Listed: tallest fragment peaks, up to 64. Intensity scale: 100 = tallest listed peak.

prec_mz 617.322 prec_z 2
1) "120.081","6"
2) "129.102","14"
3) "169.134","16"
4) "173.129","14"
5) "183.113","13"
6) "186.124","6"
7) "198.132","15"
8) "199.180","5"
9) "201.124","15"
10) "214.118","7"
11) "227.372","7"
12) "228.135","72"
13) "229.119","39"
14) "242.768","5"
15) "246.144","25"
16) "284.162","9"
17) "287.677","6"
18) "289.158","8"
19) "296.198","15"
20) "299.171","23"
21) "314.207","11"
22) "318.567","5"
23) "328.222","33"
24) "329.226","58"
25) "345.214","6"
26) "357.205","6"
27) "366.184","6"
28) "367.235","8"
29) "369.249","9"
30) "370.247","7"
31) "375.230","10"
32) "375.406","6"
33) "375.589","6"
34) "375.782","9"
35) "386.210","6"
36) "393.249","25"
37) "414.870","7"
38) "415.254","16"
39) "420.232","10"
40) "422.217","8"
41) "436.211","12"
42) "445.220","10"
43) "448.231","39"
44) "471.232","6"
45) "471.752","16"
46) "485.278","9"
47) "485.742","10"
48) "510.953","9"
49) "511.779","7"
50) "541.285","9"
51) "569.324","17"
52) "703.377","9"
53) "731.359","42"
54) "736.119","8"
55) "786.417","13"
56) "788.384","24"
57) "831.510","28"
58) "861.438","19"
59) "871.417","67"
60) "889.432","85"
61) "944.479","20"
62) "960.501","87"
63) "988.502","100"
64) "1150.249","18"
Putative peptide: RQYPWGTVQV
Est. probability: 0.99
Protein: Septin-6 (SEPTIN6, Q14141)
Neutral mass: 1232.629 Da
Marked peaks: b8 at 988.50 | a8 at 960.50 | b7 at 889.43 | y2-H2O at 228.14 | b7-H2O at 871.42 | b5 at 731.36 | b3 at 448.23 | y2-NH3 at 229.12 | y2 at 246.14 | b6 at 788.38 | a7 at 861.44 | internal TV at 201.12 | internal TV-CO at 173.13 | y7 at 786.42 | internal TV-H2O at 183.11 | b7-H2O++ at 436.21 | b7++ at 445.22 | b8-H2O++ at 485.74 | a3 at 420.23 | y5-H2O at 485.28 | b5++ at 366.18 | y3 at 345.21

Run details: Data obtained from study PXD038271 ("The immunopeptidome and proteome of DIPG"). Sample species: Homo sapiens. No protease was used to prepare these peptides.